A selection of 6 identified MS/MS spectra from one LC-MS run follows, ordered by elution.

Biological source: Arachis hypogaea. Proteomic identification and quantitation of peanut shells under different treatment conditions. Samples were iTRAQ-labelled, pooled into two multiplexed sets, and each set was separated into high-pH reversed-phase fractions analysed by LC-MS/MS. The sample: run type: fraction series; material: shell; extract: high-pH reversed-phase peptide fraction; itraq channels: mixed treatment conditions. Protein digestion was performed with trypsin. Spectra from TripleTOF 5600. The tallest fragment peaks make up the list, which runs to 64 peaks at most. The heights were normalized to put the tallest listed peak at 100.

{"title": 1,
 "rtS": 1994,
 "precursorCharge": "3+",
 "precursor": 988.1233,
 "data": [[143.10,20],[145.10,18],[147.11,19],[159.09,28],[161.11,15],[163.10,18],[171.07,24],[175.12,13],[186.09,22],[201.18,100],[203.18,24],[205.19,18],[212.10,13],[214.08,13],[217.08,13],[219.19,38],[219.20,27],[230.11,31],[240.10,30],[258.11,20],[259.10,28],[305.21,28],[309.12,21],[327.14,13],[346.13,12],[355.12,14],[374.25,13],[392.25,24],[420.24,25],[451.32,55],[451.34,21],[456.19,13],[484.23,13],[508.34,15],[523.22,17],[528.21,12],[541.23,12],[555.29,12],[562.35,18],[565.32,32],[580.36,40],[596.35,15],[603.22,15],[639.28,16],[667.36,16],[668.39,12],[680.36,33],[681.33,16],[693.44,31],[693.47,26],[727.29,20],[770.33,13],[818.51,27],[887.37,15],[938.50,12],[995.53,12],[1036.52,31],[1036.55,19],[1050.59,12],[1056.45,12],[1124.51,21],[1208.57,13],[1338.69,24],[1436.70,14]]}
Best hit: [Acetyl]-AGSSEEGQVIGC[Carbamidomethyl]HSVDAWTQQLEK[iTRAQ8plex] - fairly confident, 90%
Mods: acetylation on the N-terminus, carbamidomethylation on C12 and an iTRAQ 8-plex tag on K24
Mass error: -20.3 ppm
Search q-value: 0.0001
Neutral mass: 2961.348 Da
Residues whose order the peaks leave open: A1-G2, S4-E6, G7-V9, I10-W18, T19-Q21
Annotated peaks: Imm-W = 159.09, b2 = 171.07, a3 = 230.11, b3-H2O = 240.10, b3 = 258.11, cleaved tag = 305.21, b4-H2O = 327.14, y1 = 451.32, y2-H2O = 562.35, y2 = 580.36, b6 = 603.22, y3 = 693.44, b9 = 887.37, y6 = 1050.59

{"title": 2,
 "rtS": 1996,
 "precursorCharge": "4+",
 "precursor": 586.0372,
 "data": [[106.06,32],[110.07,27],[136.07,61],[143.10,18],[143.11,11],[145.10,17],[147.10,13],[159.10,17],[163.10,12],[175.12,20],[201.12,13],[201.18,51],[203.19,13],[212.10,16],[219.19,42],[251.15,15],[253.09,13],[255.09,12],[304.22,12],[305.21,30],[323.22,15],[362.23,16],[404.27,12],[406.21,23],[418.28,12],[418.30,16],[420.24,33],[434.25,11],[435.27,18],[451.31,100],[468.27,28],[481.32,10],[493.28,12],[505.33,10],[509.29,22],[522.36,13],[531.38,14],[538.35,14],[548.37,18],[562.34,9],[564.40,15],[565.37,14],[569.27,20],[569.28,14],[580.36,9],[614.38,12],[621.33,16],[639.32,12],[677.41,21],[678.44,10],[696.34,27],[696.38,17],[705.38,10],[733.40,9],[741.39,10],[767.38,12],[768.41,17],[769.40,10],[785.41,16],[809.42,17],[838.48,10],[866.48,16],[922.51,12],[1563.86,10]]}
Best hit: [iTRAQ8plex]-YGNQVYADELDSLYGSSR - fairly confident, 90%
Mods: an iTRAQ 8-plex tag on the N-terminus
Mass error: +0.9 ppm
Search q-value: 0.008
Neutral mass: 2340.120 Da
Residues whose order the peaks leave open: G2-V5, Y6-D11, S12-L13, G15-S17
Annotated peaks: Imm-Y = 136.07, y1 = 175.12, cleaved tag = 305.21, y4 = 406.21, b1 = 468.27, y5 = 569.27, b3-H2O = 621.33, y7 = 769.40, b5 = 866.48

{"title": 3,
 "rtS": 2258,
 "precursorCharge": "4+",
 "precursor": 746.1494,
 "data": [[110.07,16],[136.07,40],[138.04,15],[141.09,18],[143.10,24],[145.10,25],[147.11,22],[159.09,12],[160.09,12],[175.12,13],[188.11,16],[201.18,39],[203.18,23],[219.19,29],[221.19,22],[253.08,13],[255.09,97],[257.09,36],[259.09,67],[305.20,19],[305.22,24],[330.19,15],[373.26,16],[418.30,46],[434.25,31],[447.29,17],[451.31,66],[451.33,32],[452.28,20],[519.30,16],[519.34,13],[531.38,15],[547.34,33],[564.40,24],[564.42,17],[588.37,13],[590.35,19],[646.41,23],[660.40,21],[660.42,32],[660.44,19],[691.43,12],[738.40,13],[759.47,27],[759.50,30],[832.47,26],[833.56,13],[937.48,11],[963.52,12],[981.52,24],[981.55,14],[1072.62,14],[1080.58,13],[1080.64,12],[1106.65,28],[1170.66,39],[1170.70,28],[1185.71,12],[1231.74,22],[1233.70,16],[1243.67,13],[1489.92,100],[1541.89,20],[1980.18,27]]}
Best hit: [iTRAQ8plex]-FATNVSGVYAIGDVIPGPM[Oxidation]LAHK[iTRAQ8plex] - fairly confident, 90%
Mods: an iTRAQ 8-plex tag on the N-terminus, oxidation on M19 and an iTRAQ 8-plex tag on K23
Mass error: -20.8 ppm
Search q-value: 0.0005
Neutral mass: 2980.568 Da
Residues whose order the peaks leave open: A2-N4, V5-G7, Y9-I15, P16-A21
Annotated peaks: Imm-H = 110.07, Imm-Y = 136.07, y1 = 451.31, b1 = 452.28, y2 = 588.37, b4 = 738.40, b7-H2O = 963.52, b7 = 981.52, b8 = 1080.58, y8-CH4SO = 1106.65, y8 = 1170.66

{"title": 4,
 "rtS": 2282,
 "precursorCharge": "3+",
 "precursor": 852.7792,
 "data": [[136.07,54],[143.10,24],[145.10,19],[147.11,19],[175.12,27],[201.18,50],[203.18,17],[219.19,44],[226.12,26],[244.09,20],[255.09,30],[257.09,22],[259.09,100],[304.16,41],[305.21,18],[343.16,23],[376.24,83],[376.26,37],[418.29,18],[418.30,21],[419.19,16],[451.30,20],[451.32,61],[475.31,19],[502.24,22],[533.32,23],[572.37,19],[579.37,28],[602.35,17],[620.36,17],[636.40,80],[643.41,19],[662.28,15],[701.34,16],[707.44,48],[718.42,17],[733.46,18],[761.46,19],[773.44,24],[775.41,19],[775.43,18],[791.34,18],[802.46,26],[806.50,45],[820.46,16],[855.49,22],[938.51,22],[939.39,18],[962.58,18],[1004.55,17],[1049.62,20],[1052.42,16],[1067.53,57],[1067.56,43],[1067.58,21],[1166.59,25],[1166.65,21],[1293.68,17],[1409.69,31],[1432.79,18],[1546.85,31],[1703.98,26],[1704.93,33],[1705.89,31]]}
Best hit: [iTRAQ8plex]-AVGNAGYEVGADVSGVVAGGAK[iTRAQ8plex] - fairly confident, 90%
Mods: an iTRAQ 8-plex tag on the N-terminus and an iTRAQ 8-plex tag on K22
Mass error: -25.3 ppm
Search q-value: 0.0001
Neutral mass: 2555.316 Da
Residues whose order the peaks leave open: G3-A11, D12-V13, G15-V16, G20-A21
Annotated peaks: Imm-Y = 136.07, GAD internal = 244.09, cleaved tag = 305.21, VGAD internal = 343.16, b1 = 376.24, y1 = 451.32, b2 = 475.31, y3 = 579.37, y4 = 636.40, y5 = 707.44, y6 = 806.50, y8 = 962.58, y9 = 1049.62, b11 = 1293.68

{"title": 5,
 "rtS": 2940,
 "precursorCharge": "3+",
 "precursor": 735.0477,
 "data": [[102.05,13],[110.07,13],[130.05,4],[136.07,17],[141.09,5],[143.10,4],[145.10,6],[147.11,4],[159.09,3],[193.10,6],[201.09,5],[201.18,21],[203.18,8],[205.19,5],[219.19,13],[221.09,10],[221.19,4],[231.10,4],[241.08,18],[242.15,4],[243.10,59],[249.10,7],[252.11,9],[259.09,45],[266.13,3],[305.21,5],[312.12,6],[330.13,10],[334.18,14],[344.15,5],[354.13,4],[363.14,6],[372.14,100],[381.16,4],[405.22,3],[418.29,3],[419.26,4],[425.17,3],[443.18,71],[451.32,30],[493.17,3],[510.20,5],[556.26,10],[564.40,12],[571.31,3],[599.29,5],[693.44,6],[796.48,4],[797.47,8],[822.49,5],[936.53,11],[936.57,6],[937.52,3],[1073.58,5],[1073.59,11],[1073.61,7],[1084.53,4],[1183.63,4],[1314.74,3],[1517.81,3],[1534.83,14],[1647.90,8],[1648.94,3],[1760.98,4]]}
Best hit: [Acetyl]-AEEAILGYLQHNEEIK[iTRAQ8plex] - confident, 99%
Mods: acetylation on the N-terminus and an iTRAQ 8-plex tag on K16
Mass error: -11.9 ppm
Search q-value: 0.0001
Neutral mass: 2202.121 Da
Residues whose order the peaks leave open: A1-E2, G7-Y8, L9-Q10
Annotated peaks: Imm-H = 110.07, Imm-Y = 136.07, GY-CO internal = 193.10, EA internal = 201.09, GY internal = 221.09, EE-CO internal = 231.10, EE-H2O internal = 241.08, LQ internal = 242.15, b2 = 243.10, HN internal = 252.11, EE internal = 259.09, QH internal = 266.13, EEA-H2O internal = 312.12, EEA internal = 330.13, LGY internal = 334.18, a3 = 344.15, b3-H2O = 354.13, b3 = 372.14, b4-H2O = 425.17, b4 = 443.18, y1 = 451.32, HNEE internal = 510.20, b5 = 556.26, y2 = 564.40, y3 = 693.44, y4 = 822.49, y5 = 936.53, y6 = 1073.59, y7-H2O = 1183.63, y8 = 1314.74, y10-NH3 = 1517.81, y10 = 1534.83, y11 = 1647.90, y12 = 1760.98

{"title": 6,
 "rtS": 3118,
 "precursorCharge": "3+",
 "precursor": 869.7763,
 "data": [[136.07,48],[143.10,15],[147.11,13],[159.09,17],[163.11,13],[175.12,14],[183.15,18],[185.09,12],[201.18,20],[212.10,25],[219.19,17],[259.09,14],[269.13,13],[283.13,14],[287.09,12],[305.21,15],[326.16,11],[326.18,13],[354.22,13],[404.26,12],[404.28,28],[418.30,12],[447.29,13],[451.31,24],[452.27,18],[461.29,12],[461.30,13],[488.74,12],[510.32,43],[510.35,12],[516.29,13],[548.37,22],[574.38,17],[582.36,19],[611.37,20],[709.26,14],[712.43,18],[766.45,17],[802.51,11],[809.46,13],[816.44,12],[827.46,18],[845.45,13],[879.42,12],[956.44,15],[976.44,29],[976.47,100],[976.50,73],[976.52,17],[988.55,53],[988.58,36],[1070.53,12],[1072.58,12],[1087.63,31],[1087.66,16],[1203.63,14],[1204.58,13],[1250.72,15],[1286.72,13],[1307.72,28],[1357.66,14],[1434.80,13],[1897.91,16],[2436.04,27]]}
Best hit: [iTRAQ8plex]-VGLLDADVYGPNIPTMMNINR - confident, 99%
Mods: an iTRAQ 8-plex tag on the N-terminus
Mass error: -16.6 ppm
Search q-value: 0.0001
Neutral mass: 2606.307 Da
Residues whose order the peaks leave open: L4-D5, A6-D7, P11-I13, T15-M17, N18-N20
Annotated peaks: y1 = 175.12, GPN internal = 269.13, b1 = 404.28, b2 = 461.30, y8++ = 488.74, y4 = 516.29, b3 = 574.38, b5 = 802.51, y7 = 879.42, y8 = 976.47, b7 = 988.55, b8 = 1087.63, b10 = 1307.72, y12 = 1357.66